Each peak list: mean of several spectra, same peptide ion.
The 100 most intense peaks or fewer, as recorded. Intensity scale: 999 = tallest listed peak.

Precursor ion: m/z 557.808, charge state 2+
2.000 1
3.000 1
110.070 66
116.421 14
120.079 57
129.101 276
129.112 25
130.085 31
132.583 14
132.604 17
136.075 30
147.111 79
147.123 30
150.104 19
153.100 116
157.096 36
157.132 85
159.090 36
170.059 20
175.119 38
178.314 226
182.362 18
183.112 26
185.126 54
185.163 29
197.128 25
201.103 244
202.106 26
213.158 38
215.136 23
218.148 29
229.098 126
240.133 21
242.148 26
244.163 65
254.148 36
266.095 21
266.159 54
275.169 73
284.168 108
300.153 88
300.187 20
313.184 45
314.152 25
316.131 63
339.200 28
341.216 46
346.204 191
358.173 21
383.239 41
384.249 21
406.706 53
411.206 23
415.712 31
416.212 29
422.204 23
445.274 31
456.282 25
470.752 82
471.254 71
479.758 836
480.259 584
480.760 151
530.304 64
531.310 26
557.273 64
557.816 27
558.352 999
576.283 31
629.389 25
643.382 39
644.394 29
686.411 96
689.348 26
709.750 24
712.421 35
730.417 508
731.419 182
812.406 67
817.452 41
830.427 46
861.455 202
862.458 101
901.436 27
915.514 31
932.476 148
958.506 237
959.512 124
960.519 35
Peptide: GVPMSLFVHK (0.99)
PTMs: none; Elemental formula: C52H83N13O12S; Monoisotopic mass: 1113.6005 Da; Explained intensity: 57%; Bonds covered: 8 of 9; From protein: Isoleucine--tRNA ligase (ileS, P00956); Position in protein: 471-480; Stretches of unproven order: G1-V2
Peak assignments: 110.070 = immonium H; 120.079 = immonium F; 129.101 = a2; 130.085 = y1-NH3; 147.111 = y1; 157.096 = b2; 197.128 = int. VP; 201.103 = int. PM-CO; 202.106 = int. PM-CO iso1; 229.098 = int. PM; 254.148 = b3; 266.159 = y2-H2O; 284.168 = y2; 316.131 = int. PMS; 383.239 = y3; 470.752 = y8-H2O²⁺; 471.254 = y8-H2O²⁺ iso1; 479.758 = y8²⁺; 480.259 = y8²⁺ iso1; 480.760 = y8²⁺ iso2; 530.304 = y4; 531.310 = y4 iso1; 576.283 = int. PMSLF; 643.382 = y5; 644.394 = y5 iso1; 730.417 = y6; 731.419 = y6 iso1; 861.455 = y7; 862.458 = y7 iso1; 958.506 = y8; 959.512 = y8 iso1; 960.519 = y8 iso2

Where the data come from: The sample comes from Escherichia coli. Fragmentation mode: HCD.